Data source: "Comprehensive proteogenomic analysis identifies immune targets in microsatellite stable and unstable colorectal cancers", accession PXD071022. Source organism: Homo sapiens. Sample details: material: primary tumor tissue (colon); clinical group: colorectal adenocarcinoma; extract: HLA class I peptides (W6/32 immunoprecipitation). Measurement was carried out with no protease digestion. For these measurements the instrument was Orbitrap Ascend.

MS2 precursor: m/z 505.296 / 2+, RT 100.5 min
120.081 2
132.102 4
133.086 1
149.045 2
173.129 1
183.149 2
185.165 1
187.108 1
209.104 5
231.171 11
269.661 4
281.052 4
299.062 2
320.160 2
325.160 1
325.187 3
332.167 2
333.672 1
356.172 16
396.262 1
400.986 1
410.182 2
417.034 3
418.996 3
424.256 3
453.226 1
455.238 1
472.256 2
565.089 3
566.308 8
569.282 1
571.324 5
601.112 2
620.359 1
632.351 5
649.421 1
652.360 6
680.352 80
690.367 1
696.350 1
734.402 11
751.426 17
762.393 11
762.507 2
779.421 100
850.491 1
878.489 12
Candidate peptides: {"AHFPINVVI": "confident, 99%"}
Modifications: none | Molecular formula: C49H76N12O11 | Matched intensity: 81% | Bonds covered: 7 of 8 | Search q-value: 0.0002 | Protein match: Large ribosomal subunit protein uL6 (RPL9, P32969) | Location: 97-105 | Species: Homo sapiens | Measured neutral mass: 1008.577 Da | Stretches of unproven order: A1-H2
Peak labels: 132.102 (y1), 231.171 (y2), 209.104 (b2), 356.172 (b3), 453.226 (b4), 566.308 (b5), 680.352 (b6), 779.421 (b7), 878.489 (b8), 332.167 (b6-NH3(2+)), 762.393 (b7-NH3), 652.360 (a6), 751.426 (a7), 850.491 (a8), 325.187 (internal PIN), 424.256 (internal PINV), 472.256 (internal FPIN), 120.081 (immonium F)